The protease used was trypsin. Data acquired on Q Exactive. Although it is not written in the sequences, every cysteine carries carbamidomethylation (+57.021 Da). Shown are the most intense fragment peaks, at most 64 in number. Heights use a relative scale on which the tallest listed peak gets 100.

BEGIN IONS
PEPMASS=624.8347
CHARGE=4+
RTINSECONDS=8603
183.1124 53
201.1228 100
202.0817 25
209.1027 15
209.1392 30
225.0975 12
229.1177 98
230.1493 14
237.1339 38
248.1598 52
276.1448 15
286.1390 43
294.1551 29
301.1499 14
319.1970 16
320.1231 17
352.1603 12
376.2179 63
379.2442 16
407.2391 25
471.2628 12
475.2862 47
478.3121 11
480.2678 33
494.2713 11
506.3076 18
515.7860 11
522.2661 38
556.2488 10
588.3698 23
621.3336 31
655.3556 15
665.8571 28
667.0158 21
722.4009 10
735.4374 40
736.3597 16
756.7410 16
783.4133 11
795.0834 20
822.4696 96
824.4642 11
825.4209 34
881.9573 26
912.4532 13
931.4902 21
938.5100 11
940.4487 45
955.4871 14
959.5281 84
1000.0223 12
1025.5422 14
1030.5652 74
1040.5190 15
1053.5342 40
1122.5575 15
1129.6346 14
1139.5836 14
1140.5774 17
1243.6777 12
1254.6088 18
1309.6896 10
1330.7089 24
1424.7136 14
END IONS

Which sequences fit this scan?
  IDLGVHVDGFISNVAHSFIVGATK	0.99

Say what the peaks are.
201.12,a2
229.12,b2
822.47,y8
959.53,y9
1030.57,y10
376.22,y4
248.16,y2
475.29,y5
286.14,DLG internal
735.44,y7
1053.53,b10
237.13,VH internal
480.27,y9++
621.33,y18+++
209.14,VH-CO internal
294.16,GVH internal
665.86,y13++
881.96,y17++
407.24,LGVH internal
202.08,SN internal
1330.71,y13
588.37,y6
667.02,y19+++
931.49,y18++
795.08,y23+++
320.12,DGF internal
756.74,y22+++
319.20,y3
209.10,AH internal
1129.63,y11
230.15,y2-H2O
301.15,SNV internal
1025.54,a10
1000.02,y19++
1243.68,y12
352.16,HVD internal
225.10,HS internal
471.26,y9-H2O++
515.79,y10++
722.40,y14++

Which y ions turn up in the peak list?
y2, y3, y4, y5, y6, y7, y8, y9, y10, y11, y12, y13, y14, y17, y18, y19, y22 and y23.

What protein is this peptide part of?
Proliferation-associated 2G4, b (A0A8C4EVF4), residues 96 to 119; the same sequence is also encoded elsewhere (other genes: 1).

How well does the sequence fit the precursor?
From the calculated m/z, 624.8366, an error of -3.0 ppm follows.

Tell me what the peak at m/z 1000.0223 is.
The annotation at m/z 1000.0223 is y19++, which stands for the last 19 residues (HVDGFISNVAHSFIVGATK), charge 2+.